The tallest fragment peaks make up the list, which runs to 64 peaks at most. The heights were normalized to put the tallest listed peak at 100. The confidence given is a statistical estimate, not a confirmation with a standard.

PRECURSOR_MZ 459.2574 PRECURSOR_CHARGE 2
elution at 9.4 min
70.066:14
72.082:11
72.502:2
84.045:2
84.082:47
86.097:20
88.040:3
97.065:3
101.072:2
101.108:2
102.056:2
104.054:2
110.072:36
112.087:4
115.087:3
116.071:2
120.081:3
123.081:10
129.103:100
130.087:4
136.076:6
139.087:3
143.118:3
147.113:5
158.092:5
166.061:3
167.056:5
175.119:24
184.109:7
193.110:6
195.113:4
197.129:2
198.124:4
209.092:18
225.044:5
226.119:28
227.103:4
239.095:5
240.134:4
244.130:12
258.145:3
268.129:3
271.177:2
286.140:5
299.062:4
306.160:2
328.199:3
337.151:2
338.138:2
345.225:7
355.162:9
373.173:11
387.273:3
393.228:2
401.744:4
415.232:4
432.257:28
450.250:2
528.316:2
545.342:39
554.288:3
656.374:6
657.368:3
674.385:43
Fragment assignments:
immonium K-NH3: 84.082
y6: 674.385
y5: 545.342
b2-H2O: 226.119
y4: 432.257
y1: 175.119
immonium L/I: 86.097
b2: 244.130
b3: 373.173
b3-H2O: 355.162
y3: 345.225
y6-H2O: 656.374
y1-NH3: 158.092
internal-KE-H2O: 240.134
y4-NH3: 415.232
immonium R-NH3: 112.087
b2-NH3: 227.103
y7^2+: 401.744
y3-NH3: 328.199
a1: 88.040
internal-KE: 258.145
immonium E-H2O: 84.045
immonium E: 102.056
y5-NH3: 528.316
y2-NH3: 271.177
immonium K: 101.108
y7-NH3^2+: 393.228
p-H2O^2+: 450.250
Match: DKELSGLR
How sure: very high
Lower-ranked matches: none close
Modified residues: none; Calculated mass: 916.4978 Da; Precursor error: +2.7 ppm; Matched intensity: 52%; Bond coverage: 6 of 7; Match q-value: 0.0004; From protein: Putative Outer membrane protein, OmpA/MotB family (NITMOv2_0198, A0A0K2G6R5); Position in protein: 252-259; Organism: Nitrospira moscoviensis; Residues the ladder does not order: G6-L7

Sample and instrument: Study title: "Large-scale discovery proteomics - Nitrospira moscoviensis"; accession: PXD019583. The analysed material came from Nitrospira moscoviensis. Recorded for this sample: strain: M-1; genome: NZ_CP011801.1; material: cells; medium: NOB mineral salts medium with nitrite; setting: membrane bioreactor, steady state; extract: membrane protein fraction (DDM solubilised). enzyme=trypsin. Acquisition instrument: Q Exactive.